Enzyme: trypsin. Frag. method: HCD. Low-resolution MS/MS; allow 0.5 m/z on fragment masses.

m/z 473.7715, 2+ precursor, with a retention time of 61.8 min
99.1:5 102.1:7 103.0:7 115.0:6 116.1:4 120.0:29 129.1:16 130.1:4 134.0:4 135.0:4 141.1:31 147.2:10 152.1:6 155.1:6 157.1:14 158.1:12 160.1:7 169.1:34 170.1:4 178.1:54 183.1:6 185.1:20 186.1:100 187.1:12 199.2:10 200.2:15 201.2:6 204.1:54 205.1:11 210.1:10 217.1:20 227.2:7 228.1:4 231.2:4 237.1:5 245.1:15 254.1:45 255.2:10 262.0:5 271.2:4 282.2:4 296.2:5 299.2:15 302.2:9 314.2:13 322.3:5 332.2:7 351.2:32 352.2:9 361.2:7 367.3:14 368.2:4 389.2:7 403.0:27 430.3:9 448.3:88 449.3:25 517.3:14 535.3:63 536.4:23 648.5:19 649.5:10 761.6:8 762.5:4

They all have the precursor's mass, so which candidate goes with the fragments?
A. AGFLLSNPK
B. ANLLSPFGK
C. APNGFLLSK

(B)
Matched b and y ions by option: 3 for A, 9 for B and 3 for C.

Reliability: 0.99
Assignments:
m/z 186.1: b2
m/z 448.3: y4
m/z 535.3: y5
m/z 204.1: y2
m/z 169.1: b2-NH3
m/z 351.2: y3
m/z 120.0: imm F
m/z 449.3: y4 isotope
m/z 536.4: y5 isotope
m/z 648.5: y6
m/z 129.1: y1-H2O
m/z 299.2: b3
m/z 517.3: y5-H2O
m/z 649.5: y6 isotope
m/z 147.2: y1
m/z 352.2: y3 isotope
m/z 761.6: y7
m/z 282.2: b3-NH3
m/z 762.5: y7 isotope
m/z 271.2: a3